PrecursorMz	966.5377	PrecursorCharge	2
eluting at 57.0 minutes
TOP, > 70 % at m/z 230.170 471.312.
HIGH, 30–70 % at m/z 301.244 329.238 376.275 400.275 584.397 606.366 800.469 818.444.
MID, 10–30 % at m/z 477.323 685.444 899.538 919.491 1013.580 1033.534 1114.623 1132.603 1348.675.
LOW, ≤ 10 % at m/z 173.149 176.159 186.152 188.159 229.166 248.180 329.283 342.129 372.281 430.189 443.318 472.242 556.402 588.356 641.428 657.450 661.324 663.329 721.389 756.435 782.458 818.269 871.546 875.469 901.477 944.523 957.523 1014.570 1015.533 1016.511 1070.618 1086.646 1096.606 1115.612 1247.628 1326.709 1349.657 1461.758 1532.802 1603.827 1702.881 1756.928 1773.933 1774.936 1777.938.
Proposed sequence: (tmt)-VAALTDVNTPDETK(tmt)
Probability: 99%
Monoisotopic mass: 1931.0617 Da; Precursor error: -0.4 ppm; Explained intensity: 89%; Bonds covered: 13 of 13; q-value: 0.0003; Order not shown by the fragments: none
Ions assigned:
- 376.275: y1
- 477.323: y2
- 606.366: y3
- 721.389: y4
- 818.444: y5
- 919.491: y6
- 1033.534: y7
- 1132.603: y8
- 1247.628: y9
- 1348.675: y10
- 1461.758: y11
- 1532.802: y12
- 1603.827: y13
- 329.238: b1
- 400.275: b2
- 471.312: b3
- 584.397: b4
- 685.444: b5
- 800.469: b6
- 899.538: b7
- 1013.580: b8
- 1114.623: b9
- 1326.709: b11
- 588.356: y3-H2O
- 901.477: y6-H2O
- 1015.533: y7-H2O
- 1016.511: y7-NH3
- 782.458: b6-H2O
- 301.244: a1
- 372.281: a2
- 443.318: a3
- 556.402: a4
- 657.450: a5
- 871.546: a7
- 957.523: prec-H2O 2+
- 342.129: int(PDE)
- 430.189: int(TDVN)
- 230.170: whole tag

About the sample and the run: Organisms in this study: Homo sapiens and Mus musculus. The study identifies ubiquitination substrates of the E3 ligase TRIM2 with ubiquitin-specific proximity labelling and TMT proteomics in transfected HEK293-T cells, maps TMEM106B ubiquitination sites and interactors, and profiles the full proteome of wild type versus TRIM2/TRIM3 double knockout mouse stem cell-derived neurons. Recorded for this sample: method: TMT isobaric labelling, high pH reversed-phase fractionation, nanoLC-MS/MS DDA; fraction: fraction 11. Enzymatic digestion was performed using trypsin. The fragmentation method was HCD.